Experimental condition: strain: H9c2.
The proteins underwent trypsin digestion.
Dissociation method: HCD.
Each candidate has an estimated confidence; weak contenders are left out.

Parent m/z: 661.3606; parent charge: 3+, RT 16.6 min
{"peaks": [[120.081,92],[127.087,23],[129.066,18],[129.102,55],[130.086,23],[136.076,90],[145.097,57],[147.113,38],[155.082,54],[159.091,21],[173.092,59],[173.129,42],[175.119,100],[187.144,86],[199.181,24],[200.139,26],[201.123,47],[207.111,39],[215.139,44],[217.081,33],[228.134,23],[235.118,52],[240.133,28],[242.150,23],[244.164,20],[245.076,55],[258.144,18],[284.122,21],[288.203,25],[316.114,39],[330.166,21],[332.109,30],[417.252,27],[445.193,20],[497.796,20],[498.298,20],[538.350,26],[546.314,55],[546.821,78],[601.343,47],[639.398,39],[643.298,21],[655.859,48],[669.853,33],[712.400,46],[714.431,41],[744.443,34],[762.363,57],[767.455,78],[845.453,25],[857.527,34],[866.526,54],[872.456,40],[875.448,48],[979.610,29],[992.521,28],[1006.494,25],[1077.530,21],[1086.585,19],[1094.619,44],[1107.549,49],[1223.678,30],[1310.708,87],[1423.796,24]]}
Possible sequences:
1) ATEGSIISEDLVQTHLLR - near certain, 99%
Formula: C85H144N24O30
Calculated monoisotopic mass: 1981.0480 Da
Error: +6.0 ppm
Intensity explained: 36%
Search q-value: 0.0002
Assignments:
  175.119 y1
  1310.708 y11
  767.455 y6
  173.092 b2
  145.097 a2
  155.082 b2-H2O
  866.526 y7
  655.859 y11++
  712.400 y12++
  1094.619 y9
  639.398 y5
  332.109 internal SED
  1223.678 y10
  979.610 y8
  240.133 internal GSI-H2O
  538.350 y4
  288.203 y2
  1423.796 y12
  284.122 b3-H2O
  330.166 internal ISE
  445.193 internal ISED
  258.144 internal GSI